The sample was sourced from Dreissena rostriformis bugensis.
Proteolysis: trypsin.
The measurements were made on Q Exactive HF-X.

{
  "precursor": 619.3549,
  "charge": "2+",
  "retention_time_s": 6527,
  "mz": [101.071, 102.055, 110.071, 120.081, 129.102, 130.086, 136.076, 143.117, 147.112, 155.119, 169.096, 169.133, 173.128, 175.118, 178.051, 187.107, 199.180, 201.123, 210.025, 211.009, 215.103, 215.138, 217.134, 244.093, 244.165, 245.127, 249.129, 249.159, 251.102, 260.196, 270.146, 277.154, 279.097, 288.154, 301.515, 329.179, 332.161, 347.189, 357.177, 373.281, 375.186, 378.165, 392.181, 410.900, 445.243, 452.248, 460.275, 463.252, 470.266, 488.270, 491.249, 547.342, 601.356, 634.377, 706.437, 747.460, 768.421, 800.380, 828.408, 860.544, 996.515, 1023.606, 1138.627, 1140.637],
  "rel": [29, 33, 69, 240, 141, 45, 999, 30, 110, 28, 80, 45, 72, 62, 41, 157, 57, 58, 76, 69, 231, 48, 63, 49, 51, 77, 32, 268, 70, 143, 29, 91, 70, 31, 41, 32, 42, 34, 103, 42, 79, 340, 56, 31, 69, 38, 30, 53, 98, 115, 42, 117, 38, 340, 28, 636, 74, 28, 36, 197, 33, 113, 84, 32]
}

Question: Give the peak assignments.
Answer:
y1: 147.112
y2: 260.196
y3: 373.281
y5: 547.342
y6: 634.377
y7: 747.460
y8: 860.544
y9: 1023.606
y10: 1138.627
b2: 215.103
b3: 378.165
b4: 491.249
y1-H2O: 129.102
y1-NH3: 130.086
a2: 187.107
a4: 463.252
internal IS-CO: 173.128
internal IS: 201.123
internal YI-CO: 249.159
internal DY-CO: 251.102
internal ISS-H2O: 270.146
internal YI: 277.154
internal DY: 279.097
internal ISS: 288.154
internal ISSS: 375.186
internal DYI: 392.181
Y immonium: 136.076

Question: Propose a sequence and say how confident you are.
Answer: VDYIISSSLLK
Assignment confidence: very high, 99%
Competing matches: n/a

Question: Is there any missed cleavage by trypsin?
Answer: The peptide contains none.